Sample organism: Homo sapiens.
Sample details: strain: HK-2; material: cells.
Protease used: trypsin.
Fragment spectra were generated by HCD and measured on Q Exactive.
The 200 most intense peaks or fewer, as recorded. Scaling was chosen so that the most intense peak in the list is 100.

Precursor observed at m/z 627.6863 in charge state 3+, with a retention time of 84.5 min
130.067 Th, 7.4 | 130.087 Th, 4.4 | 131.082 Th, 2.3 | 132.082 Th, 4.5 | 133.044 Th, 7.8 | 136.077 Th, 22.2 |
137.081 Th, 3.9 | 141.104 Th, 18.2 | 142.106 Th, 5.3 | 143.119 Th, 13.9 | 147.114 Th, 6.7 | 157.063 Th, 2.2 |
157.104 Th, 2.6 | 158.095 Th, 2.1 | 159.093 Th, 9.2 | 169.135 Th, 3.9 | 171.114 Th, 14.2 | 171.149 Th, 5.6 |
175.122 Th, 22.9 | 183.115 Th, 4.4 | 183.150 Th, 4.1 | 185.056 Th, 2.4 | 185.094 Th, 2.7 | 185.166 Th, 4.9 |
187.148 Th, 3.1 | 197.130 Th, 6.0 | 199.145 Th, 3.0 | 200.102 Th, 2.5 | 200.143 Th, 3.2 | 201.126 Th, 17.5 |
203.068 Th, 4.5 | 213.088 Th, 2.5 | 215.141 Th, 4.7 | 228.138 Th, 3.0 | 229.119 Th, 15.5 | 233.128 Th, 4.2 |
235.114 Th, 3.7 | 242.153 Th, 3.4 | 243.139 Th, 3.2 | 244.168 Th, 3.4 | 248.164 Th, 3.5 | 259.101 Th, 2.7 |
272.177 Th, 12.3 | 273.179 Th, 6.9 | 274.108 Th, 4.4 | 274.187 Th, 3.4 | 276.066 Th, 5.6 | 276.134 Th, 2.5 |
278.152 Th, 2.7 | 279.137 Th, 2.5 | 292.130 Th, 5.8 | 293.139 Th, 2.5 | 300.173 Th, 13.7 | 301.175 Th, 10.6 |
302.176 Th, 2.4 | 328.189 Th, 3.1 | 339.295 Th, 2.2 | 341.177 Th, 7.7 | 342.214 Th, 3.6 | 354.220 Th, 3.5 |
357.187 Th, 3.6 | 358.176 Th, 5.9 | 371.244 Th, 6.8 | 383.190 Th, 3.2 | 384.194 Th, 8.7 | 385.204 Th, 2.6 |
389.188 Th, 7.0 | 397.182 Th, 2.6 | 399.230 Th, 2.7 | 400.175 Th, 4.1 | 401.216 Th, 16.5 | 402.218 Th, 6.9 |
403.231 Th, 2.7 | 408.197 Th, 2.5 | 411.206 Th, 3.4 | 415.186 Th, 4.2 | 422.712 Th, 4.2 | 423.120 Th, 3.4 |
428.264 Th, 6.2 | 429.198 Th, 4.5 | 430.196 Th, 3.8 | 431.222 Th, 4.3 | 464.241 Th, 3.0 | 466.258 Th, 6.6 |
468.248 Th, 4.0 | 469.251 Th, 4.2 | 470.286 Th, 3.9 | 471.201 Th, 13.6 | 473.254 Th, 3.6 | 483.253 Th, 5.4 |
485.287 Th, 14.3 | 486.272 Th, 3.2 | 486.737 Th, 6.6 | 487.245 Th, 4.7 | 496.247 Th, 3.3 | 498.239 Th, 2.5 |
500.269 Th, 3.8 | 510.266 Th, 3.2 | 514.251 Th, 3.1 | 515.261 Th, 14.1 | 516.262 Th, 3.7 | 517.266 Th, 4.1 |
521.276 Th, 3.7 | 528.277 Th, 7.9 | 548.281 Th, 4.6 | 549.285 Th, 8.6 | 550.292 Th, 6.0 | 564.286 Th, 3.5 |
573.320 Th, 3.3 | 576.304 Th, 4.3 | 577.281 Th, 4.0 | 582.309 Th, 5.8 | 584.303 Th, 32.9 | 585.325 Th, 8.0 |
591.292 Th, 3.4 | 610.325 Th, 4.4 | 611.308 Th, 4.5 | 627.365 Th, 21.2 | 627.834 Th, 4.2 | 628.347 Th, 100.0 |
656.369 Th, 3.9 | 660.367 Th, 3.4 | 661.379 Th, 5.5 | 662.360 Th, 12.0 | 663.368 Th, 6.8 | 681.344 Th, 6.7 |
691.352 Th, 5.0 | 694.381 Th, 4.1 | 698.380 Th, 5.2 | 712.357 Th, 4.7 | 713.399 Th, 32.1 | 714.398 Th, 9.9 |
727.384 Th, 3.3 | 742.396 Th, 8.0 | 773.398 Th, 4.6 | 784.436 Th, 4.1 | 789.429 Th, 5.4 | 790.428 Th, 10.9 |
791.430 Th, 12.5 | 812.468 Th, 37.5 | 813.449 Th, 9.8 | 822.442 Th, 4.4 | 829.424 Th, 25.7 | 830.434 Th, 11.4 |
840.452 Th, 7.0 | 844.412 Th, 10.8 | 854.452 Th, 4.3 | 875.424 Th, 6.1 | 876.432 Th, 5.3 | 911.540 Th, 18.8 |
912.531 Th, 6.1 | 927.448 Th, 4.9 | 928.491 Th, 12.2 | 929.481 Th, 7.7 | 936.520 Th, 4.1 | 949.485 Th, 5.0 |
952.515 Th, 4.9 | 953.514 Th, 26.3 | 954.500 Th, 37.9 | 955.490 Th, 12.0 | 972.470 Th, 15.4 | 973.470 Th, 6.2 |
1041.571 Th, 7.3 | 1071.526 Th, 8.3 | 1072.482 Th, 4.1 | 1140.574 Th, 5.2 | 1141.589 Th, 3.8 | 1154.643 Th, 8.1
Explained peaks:
175.12 y1
401.22 y3
515.26 y4
742.40 y6
829.42 y7
928.49 y8
1041.57 y9
1154.64 y10
171.11 b2
242.15 b3
727.38 b9
840.45 b10
158.10 y1-NH3
384.19 y3-NH3
498.24 y4-NH3
610.33 y5-H2O
611.31 y5-NH3
662.36 y12-NH3²⁺
822.44 b10-H2O
936.52 b11-NH3
143.12 a2
812.47 a10
358.18 internal GNSV
402.22 y3 iso1
516.26 y4 iso1
830.43 y7 iso1
Call: GLAGAGNSVLLVSNLNPER
Reliability: confident, 99%
Alternatives: none
Precursor error: +13.5 ppm | Cleavages seen: 10 of 18 | Protein match: Polypyrimidine tract-binding protein 1 (PTBP1, P26599) | Residues: 356-374 | Cleavage: one end was not made by the enzyme